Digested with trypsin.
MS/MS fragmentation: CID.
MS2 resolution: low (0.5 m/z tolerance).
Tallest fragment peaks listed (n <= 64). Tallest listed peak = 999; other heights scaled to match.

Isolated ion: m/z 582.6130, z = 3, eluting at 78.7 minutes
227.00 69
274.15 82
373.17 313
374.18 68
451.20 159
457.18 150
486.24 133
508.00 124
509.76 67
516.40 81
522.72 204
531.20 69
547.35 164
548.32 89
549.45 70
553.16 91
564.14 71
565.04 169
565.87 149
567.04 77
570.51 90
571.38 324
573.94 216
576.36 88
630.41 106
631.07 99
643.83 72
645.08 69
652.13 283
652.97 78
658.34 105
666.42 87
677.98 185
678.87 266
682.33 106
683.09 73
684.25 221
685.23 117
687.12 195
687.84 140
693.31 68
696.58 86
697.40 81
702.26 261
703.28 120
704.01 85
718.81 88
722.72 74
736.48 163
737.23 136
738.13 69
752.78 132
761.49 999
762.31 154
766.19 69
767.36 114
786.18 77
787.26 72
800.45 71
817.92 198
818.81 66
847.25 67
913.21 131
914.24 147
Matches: {"YEEMVNFMDTLVVR": "firm, 99%"}
Theoretical neutral mass: 1744.8164 Da
Mass error: +0.4 ppm
Intensity explained: 32%
Cleavages seen: 9 of 13
Order taken from the database: Y1-M4, D9-T10
Ions assigned: 274.15 y2 +VR | 373.17 y3 +V | 486.24 y4 +L | 702.26 y6 +DT | 553.16 b4 | 652.13 b5 +V | 766.19 b6 +N | 913.21 b7 +F | 457.18 b7(2+) | 522.72 b8(2+) +M | 687.12 b11(2+) +DTL | 786.18 b13(2+) +VV | 684.25 y6-18 | 571.38 b9-18(2+) | 374.18 y3 iso1 | 652.97 b5 iso1 | 703.28 y6 iso1